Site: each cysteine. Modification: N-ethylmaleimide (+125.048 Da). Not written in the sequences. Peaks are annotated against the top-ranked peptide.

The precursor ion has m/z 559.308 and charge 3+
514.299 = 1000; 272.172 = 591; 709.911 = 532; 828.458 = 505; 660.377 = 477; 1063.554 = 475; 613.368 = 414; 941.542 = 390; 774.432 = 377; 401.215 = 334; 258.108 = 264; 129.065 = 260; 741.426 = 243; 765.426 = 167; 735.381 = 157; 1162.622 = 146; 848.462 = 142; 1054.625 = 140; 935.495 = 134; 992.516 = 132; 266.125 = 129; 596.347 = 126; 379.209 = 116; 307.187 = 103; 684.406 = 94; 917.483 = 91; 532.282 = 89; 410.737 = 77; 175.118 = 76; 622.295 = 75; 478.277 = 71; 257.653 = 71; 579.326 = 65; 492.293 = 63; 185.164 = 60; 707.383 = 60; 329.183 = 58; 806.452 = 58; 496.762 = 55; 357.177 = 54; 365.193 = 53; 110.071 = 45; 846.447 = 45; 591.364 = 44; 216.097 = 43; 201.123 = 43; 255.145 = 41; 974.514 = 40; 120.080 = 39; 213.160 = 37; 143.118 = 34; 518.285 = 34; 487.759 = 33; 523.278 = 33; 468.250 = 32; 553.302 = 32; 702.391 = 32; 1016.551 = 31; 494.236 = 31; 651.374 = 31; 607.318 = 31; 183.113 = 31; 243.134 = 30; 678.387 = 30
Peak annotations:
  110.071 Imm-H
  129.065 b2
  175.118 y1
  183.113 LS-18 internal
  185.164 VI-28 internal
  201.123 LS internal
  213.160 VI internal
  216.097 SGA internal
  243.134 IE internal
  255.145 y2-17
  257.653 y4^2
  258.108 b3
  266.125 GAH internal
  272.172 y2
  307.187 y5^2
  329.183 a4
  357.177 b4
  365.193 VGAH internal
  379.209 GAHI internal
  401.215 y3
  468.250 b10^2
  487.759 b11-18^2
  496.762 b11^2
  514.299 y4
  523.278 b12-18^2
  532.282 b12^2
  553.302 parent-18^3
  596.347 y11^2
  613.368 y5
  622.295 b7
  651.374 y13-18^2
  660.377 y13^2
  684.406 y6
  707.383 a8
  709.911 y14^2
  735.381 b8
  741.426 y7
  765.426 y15-18^2
  774.432 y15^2
  828.458 y8
  848.462 b9
  917.483 b10-18
  935.495 b10
  941.542 y9
  974.514 b11-18
  992.516 b11
  1054.625 y10
  1063.554 b12
  1162.622 b13
Candidates, best first:
#1 GAEVGAHILSGAVIEPR, 0.99
Modified residues: none; Formula: C73H122N22O23; Calculated mass: 1674.9053 Da; Share of listed intensity explained: 93%; Bond coverage: 14 of 16; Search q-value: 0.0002; Precursor neutral mass: 1674.902 Da; Residues the ladder does not order: G1-A2, G5-A6

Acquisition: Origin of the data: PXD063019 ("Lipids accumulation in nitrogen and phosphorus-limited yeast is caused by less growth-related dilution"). Species listed for the study: Yarrowia lipolytica and Rhodotorula toruloides. Experimental condition: strain: IFO0880; material: cells; method: label-free data-dependent acquisition, Orbitrap Fusion Lumos. Protease: trypsin. The peptide ions were fragmented by HCD.